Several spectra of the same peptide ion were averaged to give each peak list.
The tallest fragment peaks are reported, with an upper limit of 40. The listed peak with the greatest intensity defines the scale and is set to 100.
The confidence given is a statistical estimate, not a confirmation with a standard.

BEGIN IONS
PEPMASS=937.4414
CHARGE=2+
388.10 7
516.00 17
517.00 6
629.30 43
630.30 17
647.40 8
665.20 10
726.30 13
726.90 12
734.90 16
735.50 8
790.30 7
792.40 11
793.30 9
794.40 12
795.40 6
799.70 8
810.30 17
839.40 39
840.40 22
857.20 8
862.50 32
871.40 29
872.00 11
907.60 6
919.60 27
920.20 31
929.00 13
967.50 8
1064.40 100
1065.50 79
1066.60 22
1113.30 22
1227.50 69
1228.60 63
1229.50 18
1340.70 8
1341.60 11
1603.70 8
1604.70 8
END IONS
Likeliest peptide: EFEQIYPKPGWVEHD - secure
Bond coverage: 8 of 14 | Taxon: Escherichia coli | Stretches of unproven order: E1-F2, P9-E13, H14-D15
Fragment ions:
388.10	b3-H2O
516.00	b4-H2O
629.30	b5-H2O
647.40	b5
734.90	y12(2+)
790.30	y13-H2O(2+)
792.40	b6-H2O
799.70	y13(2+)
810.30	b6
839.40	y7
840.40	y7 iso1
907.60	b7
967.50	y8
1064.40	y9
1065.50	y9 iso1
1227.50	y10
1228.60	y10 iso1
1340.70	y11
1603.70	b13
1604.70	b13 iso1

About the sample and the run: Sample from Escherichia coli. Fragmented by CID. Fragment masses are of low resolution, good to about 0.5 m/z.